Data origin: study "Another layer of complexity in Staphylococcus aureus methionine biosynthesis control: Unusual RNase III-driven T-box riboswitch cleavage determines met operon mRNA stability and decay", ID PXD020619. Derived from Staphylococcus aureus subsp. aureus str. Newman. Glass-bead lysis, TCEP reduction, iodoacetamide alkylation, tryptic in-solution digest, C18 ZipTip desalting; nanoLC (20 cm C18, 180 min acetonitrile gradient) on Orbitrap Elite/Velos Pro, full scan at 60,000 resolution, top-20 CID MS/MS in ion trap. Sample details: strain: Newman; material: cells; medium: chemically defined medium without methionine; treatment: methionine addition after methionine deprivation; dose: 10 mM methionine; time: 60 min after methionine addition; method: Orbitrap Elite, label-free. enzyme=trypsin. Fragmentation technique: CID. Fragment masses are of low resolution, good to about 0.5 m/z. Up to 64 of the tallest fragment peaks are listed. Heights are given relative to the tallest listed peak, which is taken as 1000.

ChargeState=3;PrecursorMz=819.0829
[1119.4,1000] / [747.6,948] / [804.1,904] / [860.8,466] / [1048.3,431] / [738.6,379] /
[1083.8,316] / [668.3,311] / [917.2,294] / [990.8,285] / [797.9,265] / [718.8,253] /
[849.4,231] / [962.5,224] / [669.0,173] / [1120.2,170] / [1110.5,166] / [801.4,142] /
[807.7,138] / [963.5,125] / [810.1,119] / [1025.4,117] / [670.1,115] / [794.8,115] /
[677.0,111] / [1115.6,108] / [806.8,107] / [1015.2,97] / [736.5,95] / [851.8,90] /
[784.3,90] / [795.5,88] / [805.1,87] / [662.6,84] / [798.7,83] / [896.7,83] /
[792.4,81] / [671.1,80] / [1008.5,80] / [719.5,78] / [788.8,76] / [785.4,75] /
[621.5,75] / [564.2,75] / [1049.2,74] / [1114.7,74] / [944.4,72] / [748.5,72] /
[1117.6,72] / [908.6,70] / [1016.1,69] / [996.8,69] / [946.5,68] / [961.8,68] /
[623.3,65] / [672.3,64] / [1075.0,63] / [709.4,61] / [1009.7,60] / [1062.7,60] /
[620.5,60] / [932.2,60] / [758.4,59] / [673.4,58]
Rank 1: AM(+15.99)AADFLILGTPNYHGSYSGILK 0.99
Elemental formula: C112H171N27O33S
Calculated monoisotopic mass: 2454.2253 Da
Matched intensity: 55%
Measured neutral mass: 2454.227 Da
Order not fixed by the main ion series: A1-M2, P12-K23
Ion assignments: 668.3 is y12^2 | 718.8 is y13^2 | 747.6 is y14^2 | 804.1 is y15^2 | 860.8 is y16^2 | 917.2 is y17^2 | 990.8 is y18^2 | 1048.3 is y19^2 | 1083.8 is y20^2 | 1119.4 is y21^2 | 623.3 is b6 | 736.5 is b7 | 849.4 is b8 | 962.5 is b9 | 963.5 is b9 13C